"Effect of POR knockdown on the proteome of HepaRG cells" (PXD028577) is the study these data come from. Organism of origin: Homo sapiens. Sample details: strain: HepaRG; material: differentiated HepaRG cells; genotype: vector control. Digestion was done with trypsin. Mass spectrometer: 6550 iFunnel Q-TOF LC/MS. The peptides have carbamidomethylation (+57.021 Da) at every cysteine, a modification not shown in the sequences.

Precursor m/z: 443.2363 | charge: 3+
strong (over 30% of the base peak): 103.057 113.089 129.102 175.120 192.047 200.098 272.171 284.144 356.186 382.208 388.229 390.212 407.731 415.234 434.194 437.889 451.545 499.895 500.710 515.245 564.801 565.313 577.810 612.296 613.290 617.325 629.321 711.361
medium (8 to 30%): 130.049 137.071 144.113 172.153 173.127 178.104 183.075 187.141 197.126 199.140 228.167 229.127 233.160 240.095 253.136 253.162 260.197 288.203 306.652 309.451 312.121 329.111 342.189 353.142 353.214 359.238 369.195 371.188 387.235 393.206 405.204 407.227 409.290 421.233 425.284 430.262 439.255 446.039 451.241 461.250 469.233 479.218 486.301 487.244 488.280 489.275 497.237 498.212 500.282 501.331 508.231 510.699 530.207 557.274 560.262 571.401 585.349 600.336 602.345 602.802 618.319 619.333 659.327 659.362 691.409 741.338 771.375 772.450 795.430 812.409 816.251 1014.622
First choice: VVNSDPVEEAIR 90%
Elemental formula: C56H94N16O21
Calculated monoisotopic mass: 1326.6779 Da
Mass error: +6.9 ppm
Bonds covered: 7 of 11
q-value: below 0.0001
Organism: Homo sapiens
Fragment matches: y1+ (175.120), y2+ (288.203), y3+ (359.238), b4-H2O+ (382.208), y7++ (407.227), y4+ (488.280), b5-H2O+ (497.237), b5-NH3+ (498.212), b5+ (515.245), b6+ (612.296), y5+ (617.325), b7+ (711.361), y7-H2O+ (795.430)